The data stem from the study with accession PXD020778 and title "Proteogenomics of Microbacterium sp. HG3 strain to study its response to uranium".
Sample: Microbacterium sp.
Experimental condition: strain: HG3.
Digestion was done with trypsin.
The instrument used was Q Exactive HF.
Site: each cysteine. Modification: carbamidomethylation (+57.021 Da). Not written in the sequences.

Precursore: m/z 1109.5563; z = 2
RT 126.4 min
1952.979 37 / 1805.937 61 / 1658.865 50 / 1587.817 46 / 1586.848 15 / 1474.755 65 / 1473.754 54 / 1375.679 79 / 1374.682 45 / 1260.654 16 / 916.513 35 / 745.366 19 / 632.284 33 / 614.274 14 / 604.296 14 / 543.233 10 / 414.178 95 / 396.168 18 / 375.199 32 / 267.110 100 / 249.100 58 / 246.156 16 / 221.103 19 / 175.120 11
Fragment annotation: 175.120 y1, 246.156 y2, 375.199 y3, 916.513 y8, 1374.682 y12, 1473.754 y13, 1586.848 y14, 267.110 b2, 414.178 b3, 632.284 b5, 745.366 b6, 249.100 b2-H2O, 396.168 b3-H2O, 543.233 b4-H2O, 614.274 b5-H2O, 1474.755 y13 M+1
Peptide matches:
#1 EHFFAIVDEVDSILIDEAR - 99%
Calculated mass: 2217.0954 Da; Mass error: +1.2 ppm; Explained intensity: 66%; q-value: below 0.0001; Source protein: Protein translocase subunit SecA (secA, A0AAJ5V9M0); Neutral mass: 2217.098 Da; Order taken from the database: E1-H2, F4-A5, D8-D11, S12-D16